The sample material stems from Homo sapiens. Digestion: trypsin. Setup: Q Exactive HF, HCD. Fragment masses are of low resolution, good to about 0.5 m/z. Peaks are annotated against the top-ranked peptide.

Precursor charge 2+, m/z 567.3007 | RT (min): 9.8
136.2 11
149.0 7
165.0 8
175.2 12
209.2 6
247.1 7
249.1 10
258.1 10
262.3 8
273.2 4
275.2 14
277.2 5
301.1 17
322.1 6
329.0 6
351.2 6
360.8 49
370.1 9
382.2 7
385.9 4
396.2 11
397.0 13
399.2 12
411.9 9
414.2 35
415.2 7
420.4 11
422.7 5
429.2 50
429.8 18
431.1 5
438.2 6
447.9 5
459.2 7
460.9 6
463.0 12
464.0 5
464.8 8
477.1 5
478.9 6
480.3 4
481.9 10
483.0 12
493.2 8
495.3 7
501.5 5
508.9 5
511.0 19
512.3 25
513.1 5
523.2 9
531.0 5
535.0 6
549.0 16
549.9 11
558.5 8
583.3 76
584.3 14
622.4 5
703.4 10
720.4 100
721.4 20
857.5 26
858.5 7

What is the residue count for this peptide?
The peptide is 9 residues long.

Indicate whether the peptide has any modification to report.
No, nothing to report.

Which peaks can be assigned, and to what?
136.2 -> Y immonium; 175.2 -> y1; 249.1 -> a2; 262.3 -> y2; 277.2 -> b2; 360.8 -> y6^2; 382.2 -> y3-17; 396.2 -> b3-18; 399.2 -> y3; 414.2 -> b3; 415.2 -> b3 13C; 420.4 -> y7-18^2; 429.2 -> y7^2; 495.3 -> y4-17; 511.0 -> y8^2; 512.3 -> y4; 513.1 -> y4 13C; 583.3 -> y5; 584.3 -> y5 13C; 622.4 -> b5; 703.4 -> y6-17; 720.4 -> y6; 721.4 -> y6 13C; 857.5 -> y7; 858.5 -> y7 13C

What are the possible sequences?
{"IYHHALHSR": "near certain"}

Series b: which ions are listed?
b2, b3 and b5.

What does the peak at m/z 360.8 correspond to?
m/z 360.8 is assigned as y6^2, that is, the last 6 residues (HALHSR), charge 2+.

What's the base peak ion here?
That peak, m/z 720.4, is y6: the last 6 residues (HALHSR), charge 1+.

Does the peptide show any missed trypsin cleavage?
It has none.